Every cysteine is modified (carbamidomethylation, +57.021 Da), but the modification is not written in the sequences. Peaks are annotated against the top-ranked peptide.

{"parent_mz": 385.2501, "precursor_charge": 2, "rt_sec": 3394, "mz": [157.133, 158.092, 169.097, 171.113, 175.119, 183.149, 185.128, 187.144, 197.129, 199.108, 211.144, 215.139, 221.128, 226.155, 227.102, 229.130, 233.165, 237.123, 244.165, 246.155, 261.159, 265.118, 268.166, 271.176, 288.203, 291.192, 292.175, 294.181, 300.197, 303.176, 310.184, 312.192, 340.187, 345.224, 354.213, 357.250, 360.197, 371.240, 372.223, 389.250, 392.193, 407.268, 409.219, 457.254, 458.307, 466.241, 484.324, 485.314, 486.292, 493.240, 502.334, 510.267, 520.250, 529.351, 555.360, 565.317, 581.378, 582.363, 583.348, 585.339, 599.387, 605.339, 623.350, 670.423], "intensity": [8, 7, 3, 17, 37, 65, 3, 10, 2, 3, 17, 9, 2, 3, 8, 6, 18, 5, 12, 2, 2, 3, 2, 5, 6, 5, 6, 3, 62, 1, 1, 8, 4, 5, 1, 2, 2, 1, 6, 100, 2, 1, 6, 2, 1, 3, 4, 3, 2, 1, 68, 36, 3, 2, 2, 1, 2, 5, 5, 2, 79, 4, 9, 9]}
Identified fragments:
ion	m/z
y1	175.119
y2	288.203
y3	389.250
y4	502.334
y5	599.387
y5^2	300.197
y6	670.423
b2	171.113
b3	268.166
y1-NH3	158.092
y2-NH3	271.176
y3-H2O	371.240
y3-NH3	372.223
y4-H2O	484.324
y5-H2O	581.378
y5-NH3	582.363
y5-H2O^2	291.192
internal AP	169.097
internal PI-CO	183.149
internal IT-CO	187.144
internal IT-H2O	197.129
internal PI	211.144
internal IT	215.139
internal PIT-H2O	294.181
internal PIT	312.192
Sequence: VAPITIR
Confidence in the match: confident, 99%
Bond coverage: 6 of 6; From protein: Diaminopimelate decarboxylase (lysA, Q5LXB8); Protein positions: 143-149; Protein's organism: Ruegeria pomeroyi; Neutral mass: 768.486 Da

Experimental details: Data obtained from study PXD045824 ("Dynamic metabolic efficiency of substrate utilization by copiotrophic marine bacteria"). Organisms in this study: Alteromonas macleodii and Ruegeria pomeroyi DSS-3. Sample conditions: strain: DSS-3; material: cells; medium: acetate. Enzyme: trypsin. The peptides were measured on Orbitrap Fusion.